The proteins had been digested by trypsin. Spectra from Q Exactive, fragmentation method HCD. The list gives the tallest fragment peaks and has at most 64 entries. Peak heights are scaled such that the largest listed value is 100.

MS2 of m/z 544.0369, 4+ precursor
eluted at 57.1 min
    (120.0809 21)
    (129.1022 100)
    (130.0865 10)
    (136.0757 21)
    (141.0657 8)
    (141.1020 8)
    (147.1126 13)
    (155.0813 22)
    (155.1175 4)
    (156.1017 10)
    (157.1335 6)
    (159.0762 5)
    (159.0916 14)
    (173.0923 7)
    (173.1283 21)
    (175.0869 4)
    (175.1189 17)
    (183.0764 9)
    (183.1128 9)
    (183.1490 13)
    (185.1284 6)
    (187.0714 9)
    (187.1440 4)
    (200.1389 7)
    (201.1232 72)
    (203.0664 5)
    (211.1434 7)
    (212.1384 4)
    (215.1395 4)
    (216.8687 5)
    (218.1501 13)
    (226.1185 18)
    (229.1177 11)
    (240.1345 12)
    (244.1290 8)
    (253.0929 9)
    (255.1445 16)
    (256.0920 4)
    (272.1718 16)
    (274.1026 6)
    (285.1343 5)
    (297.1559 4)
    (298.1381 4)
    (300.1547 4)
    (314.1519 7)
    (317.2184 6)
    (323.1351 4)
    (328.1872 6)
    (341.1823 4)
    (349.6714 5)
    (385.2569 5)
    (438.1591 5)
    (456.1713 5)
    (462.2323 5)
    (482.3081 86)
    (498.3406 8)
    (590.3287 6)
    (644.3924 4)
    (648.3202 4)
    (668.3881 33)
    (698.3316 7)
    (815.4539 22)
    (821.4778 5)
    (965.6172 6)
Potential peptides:
1. EAADSLEKTVADKFWPLPR	high
Elemental formula: C99H153N25O30
Precursor mass error: -1.4 ppm
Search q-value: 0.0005
Precursor neutral mass: 2172.118 Da
Residues the ladder does not order: E1-K13
Annotation: 120.0809 -> immonium F | 159.0916 -> immonium W | 173.0923 -> a2 | 175.1189 -> y1 | 183.0764 -> b2-H2O | 244.1290 -> a3 | 255.1445 -> y2-NH3 | 256.0920 -> int ADS-H2O | 272.1718 -> y2 | 274.1026 -> int ADS | 385.2569 -> y3 | 456.1713 -> b5-H2O | 462.2323 -> int ADKF | 482.3081 -> y4 | 668.3881 -> y5 | 815.4539 -> y6